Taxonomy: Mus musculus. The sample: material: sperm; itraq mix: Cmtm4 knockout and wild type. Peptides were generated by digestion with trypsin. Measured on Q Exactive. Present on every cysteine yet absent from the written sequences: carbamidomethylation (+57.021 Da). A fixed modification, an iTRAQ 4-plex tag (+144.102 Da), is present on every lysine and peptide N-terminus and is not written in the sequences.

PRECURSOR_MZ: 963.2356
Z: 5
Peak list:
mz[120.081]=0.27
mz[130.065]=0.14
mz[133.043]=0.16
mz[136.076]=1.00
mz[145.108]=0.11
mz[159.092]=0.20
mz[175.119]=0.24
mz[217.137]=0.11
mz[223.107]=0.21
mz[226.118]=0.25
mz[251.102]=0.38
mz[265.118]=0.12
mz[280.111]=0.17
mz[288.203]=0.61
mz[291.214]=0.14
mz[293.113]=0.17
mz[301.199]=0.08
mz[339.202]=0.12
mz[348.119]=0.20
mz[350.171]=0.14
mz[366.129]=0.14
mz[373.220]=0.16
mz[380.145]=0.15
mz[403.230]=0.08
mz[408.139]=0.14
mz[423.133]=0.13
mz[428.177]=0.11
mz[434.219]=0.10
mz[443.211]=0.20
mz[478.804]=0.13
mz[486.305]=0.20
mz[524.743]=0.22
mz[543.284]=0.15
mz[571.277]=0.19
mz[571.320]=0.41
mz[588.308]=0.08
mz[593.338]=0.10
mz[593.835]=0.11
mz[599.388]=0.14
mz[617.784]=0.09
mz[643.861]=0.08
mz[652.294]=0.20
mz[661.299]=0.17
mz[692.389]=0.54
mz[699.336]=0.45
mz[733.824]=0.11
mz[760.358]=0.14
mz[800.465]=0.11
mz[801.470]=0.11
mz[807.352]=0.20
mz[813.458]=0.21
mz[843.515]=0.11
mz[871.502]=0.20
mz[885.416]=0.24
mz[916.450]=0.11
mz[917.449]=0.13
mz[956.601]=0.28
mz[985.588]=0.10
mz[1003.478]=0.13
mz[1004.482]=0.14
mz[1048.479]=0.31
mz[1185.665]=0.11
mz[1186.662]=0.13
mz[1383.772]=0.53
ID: TMGHQWYWSYEYTDYEDLCFDSYMIPTNDLKPGELR (confidence 90%)
Modified residues: only the fixed ones
Error: -2.5 ppm
Explained intensity: 78%
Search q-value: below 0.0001
Precursor neutral mass: 4811.142 Da
Order taken from the database: T1-G3, Y10-E11, Y12-I25, N28-D29, P32-E34
Annotated peaks: [(120.081, "imm F"), (133.043, "imm C(cam)"), (136.076, "imm Y"), (145.108, "tag ion"), (159.092, "imm W"), (175.119, "y1"), (223.107, "int SY-CO"), (251.102, "int SY"), (265.118, "int YT"), (288.203, "y2"), (293.113, "int YE"), (348.119, "int DSY-H2O"), (350.171, "b5++"), (366.129, "int DSY"), (380.145, "int SYE"), (408.139, "int DYE"), (423.133, "int CFD"), (428.177, "int PTND"), (434.219, "b3"), (443.211, "b6++"), (478.804, "y7++"), (524.743, "b7++"), (543.284, "a4"), (571.277, "b4"), (571.320, "y5"), (593.338, "y9++"), (593.835, "y9++ isotope"), (617.784, "b8++"), (643.861, "y10++"), (652.294, "b9-H2O++"), (661.299, "b9++"), (692.389, "y11++"), (699.336, "b5"), (733.824, "b10-H2O++"), (807.352, "b11++"), (813.458, "int PTNDLK"), (843.515, "y6"), (885.416, "b6"), (956.601, "y7"), (1048.479, "b7"), (1185.665, "y9"), (1186.662, "y9 isotope"), (1383.772, "y11")]